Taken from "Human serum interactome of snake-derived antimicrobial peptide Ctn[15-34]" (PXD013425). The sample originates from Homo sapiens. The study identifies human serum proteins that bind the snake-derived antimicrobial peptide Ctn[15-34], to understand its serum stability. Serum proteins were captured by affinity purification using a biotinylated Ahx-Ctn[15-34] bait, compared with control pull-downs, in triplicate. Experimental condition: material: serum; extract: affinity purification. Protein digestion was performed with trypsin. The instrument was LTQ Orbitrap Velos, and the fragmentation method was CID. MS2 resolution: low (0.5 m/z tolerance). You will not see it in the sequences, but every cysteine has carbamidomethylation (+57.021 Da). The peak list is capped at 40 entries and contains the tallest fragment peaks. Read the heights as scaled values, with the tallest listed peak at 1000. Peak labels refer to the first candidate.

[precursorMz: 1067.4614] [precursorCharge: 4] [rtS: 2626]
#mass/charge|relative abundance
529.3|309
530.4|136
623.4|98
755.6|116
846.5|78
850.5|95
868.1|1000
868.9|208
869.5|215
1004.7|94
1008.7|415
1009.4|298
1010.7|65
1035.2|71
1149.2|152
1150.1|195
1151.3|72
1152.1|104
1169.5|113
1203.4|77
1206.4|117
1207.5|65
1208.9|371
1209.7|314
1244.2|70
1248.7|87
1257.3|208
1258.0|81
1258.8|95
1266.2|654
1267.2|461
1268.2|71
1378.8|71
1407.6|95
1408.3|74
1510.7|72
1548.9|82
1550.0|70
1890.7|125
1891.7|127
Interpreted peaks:
529.3: y4
846.5: y7 +TTD
1009.4: y8 +Y
1169.5: y9 +C
755.6: y12^2 +GPW
868.1: y14^2 +PQ
869.5: y21^3
1152.1: b20^2
1208.9: b21^2 +N
1266.2: b22^2 +D
1378.8: b24^2 +PQ
1407.6: b25^2 +G
1548.9: b27^2 +PW
623.4: b6-H2O
1258.0: b22-NH3^2 or b22-H2O^2
530.4: y4 isotope
Candidate peptides:
1. FSPATHPSEGLEEN[+0.9840]YCRNPDNDPQGPWCYTTDPEKR at M+1 (tentative, 45%)
2. FSPATHPSEGLEENYCRN[+0.9840]PDNDPQGPWCYTTDPEKR at M+1 (tentative, 40%)
Taxon: Homo sapiens
Precursor neutral mass: 4265.816 Da (M+1 peak)